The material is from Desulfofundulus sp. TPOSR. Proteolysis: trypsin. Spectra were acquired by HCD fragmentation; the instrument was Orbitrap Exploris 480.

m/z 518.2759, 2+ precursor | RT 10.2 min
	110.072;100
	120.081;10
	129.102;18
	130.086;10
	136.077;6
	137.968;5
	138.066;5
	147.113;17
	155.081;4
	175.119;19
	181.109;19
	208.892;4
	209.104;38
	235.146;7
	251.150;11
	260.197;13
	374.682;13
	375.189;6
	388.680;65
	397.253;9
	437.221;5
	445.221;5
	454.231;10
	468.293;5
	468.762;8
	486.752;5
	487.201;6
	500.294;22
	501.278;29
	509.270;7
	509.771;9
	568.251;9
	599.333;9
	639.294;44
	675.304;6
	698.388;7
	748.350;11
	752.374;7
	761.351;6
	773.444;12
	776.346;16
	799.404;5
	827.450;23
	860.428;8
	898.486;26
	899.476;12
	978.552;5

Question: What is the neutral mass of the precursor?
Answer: Evaluating 2 × (m/z − 1.00728) gives 1034.537 Da.

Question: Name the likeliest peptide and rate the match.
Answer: HAEVMAHIK
Conf.: secure, 99%

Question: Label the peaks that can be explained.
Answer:
ion	m/z
Imm-H	110.072
y1-H2O	129.102
y1-NH3	130.086
y1	147.113
a2	181.109
b2	209.104
HI internal	251.150
y2	260.197
b7++	388.680
y3	397.253
b4	437.221
b8++	445.221
y4	468.293
precursor-H2O++	509.270
precursor-NH3++	509.771
b5	568.251
y5	599.333
b6	639.294
b7	776.346
y7	827.450
y8	898.486

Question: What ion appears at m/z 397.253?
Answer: The ion at m/z 397.253 is y3, corresponding to the last 3 residues (HIK), charge 1+.

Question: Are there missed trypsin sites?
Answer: None present.

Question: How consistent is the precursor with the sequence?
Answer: The computed m/z is 518.2738; the error is therefore +4.0 ppm.